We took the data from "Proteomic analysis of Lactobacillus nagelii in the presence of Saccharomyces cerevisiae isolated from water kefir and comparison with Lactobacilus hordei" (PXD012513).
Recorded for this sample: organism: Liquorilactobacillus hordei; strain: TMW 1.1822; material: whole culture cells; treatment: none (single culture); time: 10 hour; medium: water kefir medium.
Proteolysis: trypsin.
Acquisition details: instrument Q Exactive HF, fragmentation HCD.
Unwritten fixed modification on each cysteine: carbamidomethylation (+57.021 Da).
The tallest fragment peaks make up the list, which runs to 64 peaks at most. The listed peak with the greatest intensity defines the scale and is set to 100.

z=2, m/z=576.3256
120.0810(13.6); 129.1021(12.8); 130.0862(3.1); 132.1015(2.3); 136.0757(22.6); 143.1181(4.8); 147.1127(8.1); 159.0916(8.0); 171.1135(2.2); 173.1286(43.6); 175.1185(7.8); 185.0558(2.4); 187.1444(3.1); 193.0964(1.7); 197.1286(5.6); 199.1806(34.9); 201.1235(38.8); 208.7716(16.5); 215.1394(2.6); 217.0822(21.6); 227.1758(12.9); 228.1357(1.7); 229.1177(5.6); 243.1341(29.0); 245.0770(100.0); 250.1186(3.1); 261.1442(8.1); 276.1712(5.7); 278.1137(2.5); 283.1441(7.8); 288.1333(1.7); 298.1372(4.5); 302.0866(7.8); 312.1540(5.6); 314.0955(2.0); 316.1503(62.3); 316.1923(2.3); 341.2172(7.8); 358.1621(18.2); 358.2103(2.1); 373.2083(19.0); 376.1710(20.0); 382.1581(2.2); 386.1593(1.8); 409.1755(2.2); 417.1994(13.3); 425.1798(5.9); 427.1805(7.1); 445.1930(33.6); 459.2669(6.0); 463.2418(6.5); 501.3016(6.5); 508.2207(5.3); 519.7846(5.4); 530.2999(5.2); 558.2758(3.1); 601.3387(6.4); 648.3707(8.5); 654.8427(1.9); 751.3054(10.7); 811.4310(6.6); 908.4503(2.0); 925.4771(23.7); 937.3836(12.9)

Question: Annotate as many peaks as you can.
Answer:
  120.08 imm(F)
  129.10 y(1)-H2O
  130.09 y(1)-NH3
  136.08 imm(Y)
  147.11 y(1)
  199.18 a(2)
  227.18 b(2)
  341.22 b(3)
  373.21 y(3)
  425.18 internal NYF
  463.24 y(7)²⁺
  501.30 y(4)
  519.78 y(8)²⁺
  648.37 y(5)
  811.43 y(6)
  908.45 y(7)-NH3
  925.48 y(7)

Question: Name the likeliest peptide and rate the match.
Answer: LLNYFKPEK - secure, 99%

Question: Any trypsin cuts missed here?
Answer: No missed cleavages.

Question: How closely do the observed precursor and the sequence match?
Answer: Since the calculated m/z is 576.3266, the error works out to -1.7 ppm.

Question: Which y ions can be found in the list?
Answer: y1, y3, y4, y5, y6, y7 and y8.